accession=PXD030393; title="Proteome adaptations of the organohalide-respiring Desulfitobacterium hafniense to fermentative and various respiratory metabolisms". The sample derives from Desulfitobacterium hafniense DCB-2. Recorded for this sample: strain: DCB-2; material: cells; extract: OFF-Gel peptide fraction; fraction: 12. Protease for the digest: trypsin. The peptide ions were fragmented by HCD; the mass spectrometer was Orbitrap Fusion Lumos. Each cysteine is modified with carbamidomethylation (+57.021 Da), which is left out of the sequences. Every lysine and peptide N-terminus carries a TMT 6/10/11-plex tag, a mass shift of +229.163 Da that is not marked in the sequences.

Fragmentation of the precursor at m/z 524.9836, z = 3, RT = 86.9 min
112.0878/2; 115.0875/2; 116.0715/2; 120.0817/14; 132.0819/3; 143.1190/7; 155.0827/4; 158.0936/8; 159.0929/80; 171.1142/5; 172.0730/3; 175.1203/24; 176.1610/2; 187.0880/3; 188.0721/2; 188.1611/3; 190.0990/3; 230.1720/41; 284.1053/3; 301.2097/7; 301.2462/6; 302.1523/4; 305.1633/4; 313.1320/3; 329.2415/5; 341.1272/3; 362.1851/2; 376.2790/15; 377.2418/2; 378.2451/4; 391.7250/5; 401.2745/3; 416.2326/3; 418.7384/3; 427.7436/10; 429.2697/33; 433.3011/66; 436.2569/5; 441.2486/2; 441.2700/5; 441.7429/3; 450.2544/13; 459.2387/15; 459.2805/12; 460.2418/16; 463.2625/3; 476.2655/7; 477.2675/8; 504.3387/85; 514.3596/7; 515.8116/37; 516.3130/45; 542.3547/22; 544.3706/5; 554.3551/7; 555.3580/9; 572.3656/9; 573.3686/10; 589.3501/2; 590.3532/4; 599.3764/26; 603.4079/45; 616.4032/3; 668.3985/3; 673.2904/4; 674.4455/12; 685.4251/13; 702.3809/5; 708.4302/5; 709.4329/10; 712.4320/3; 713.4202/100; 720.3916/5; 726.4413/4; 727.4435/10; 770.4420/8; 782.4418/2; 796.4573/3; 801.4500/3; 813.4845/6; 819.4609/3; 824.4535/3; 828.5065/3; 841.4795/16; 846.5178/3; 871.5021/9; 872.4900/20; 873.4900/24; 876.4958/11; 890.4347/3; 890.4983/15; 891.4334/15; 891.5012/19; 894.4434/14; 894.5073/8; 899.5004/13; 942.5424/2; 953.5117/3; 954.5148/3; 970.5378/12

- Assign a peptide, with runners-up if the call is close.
  AQIGNWAVAGK
Assignment confidence: 0.99

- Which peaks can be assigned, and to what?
  713.4202 is b(5) | 504.3387 is y(3) | 159.0929 is W immonium | 433.3011 is y(2) | 603.4079 is y(4) | 230.1720 is cleaved tag | 429.2697 is b(2) | 599.3764 is b(4) | 542.3547 is b(3) | 376.2790 is y(1) | 899.5004 is b(6) | 685.4251 is a(5) | 970.5378 is b(7) | 674.4455 is y(5) | 871.5021 is a(6) | 301.2097 is b(1) | 143.1190 is internal IG-CO | 514.3596 is a(3) | 171.1142 is internal IG | 401.2745 is a(2) | 172.0730 is internal GN | 954.5148 is b(7)-NH3 13C | 953.5117 is b(7)-NH3 | 942.5424 is a(7)